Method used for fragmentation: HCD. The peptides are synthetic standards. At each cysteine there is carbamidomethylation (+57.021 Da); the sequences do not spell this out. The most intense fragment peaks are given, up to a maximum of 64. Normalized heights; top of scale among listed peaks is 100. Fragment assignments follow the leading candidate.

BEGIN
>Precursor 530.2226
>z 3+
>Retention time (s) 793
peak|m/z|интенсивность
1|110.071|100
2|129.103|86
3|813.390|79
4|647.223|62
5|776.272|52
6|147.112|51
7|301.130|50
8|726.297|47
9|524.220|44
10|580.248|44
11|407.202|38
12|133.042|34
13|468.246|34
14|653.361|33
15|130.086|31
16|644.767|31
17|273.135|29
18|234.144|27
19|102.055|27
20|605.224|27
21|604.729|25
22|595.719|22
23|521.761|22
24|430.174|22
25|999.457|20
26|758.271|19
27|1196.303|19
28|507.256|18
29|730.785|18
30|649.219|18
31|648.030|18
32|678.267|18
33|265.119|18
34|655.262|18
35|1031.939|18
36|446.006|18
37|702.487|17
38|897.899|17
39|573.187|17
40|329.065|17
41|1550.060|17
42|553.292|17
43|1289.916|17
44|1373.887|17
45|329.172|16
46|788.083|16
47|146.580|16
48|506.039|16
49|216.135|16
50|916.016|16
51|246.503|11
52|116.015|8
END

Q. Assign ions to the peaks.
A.
y1 147.11
y2 234.14
y4 468.25
y6 653.36
y7 813.39
y7^2 407.20
y9 999.46
y10^2 580.25
y11^2 644.77
y12^2 726.30
b2 301.13
b3 430.17
b5 647.22
b6 776.27
b10^2 604.73
b11^2 678.27
y1-18 129.10
y1-17 130.09
y2-18 216.14
b6-18 758.27
b10-18^2 595.72
a2 273.14
prec-18^3 524.22
E immonium 102.06
H immonium 110.07
C(cam) immonium 133.04

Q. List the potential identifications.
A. HYECGECGKSFSK (99%)

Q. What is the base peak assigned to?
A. The peak at m/z 110.071 is H immonium: the immonium ion of histidine.

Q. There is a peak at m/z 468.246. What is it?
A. m/z 468.246 = y4; the last 4 residues (SFSK), charge 1+.

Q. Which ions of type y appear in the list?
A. y1, y2, y4, y6, y7, y9, y10, y11 and y12.

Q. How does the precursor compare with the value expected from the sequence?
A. m/z calculated: 530.2221. Resulting error: +0.9 ppm.